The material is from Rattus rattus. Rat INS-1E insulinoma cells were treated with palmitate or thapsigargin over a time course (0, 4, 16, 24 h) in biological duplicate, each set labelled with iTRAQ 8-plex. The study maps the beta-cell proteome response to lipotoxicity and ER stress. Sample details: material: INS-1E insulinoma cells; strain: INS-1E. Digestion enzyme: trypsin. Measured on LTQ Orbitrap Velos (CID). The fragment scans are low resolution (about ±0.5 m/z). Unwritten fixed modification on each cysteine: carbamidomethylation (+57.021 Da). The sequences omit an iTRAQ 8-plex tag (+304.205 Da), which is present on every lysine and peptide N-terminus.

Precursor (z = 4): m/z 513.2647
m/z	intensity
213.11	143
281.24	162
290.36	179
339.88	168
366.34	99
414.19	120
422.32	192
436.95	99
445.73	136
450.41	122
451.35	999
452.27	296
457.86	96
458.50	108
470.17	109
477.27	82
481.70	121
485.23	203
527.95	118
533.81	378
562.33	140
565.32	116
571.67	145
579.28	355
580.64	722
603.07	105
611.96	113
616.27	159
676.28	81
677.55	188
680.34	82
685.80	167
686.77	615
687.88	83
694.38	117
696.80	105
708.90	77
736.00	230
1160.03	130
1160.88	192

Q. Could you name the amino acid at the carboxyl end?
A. That is lysine (K).

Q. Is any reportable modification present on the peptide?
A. Yes - oxidation on M1 and oxidation on M4.

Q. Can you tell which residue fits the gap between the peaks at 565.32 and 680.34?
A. A difference of 115.02 is observed; it matches aspartate (D), residue mass 115.03.

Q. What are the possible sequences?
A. M(+15.99)IDM(+15.99)GFEPDVQK
Confidence: very high, 99%

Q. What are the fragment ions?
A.
m/z 290.36: y2^2
m/z 339.88: y3^2
m/z 445.73: y5^2
m/z 451.35: y1
m/z 562.33: y2-NH3
m/z 565.32: b2
m/z 579.28: y2
m/z 580.64: b7^2
m/z 680.34: b3
m/z 685.80: y9^2
m/z 686.77: b9^2

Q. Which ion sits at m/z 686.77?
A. The ion observed at m/z 686.77 is b9^2. It represents the first 9 residues (MIDMGFEPD), charge 2+.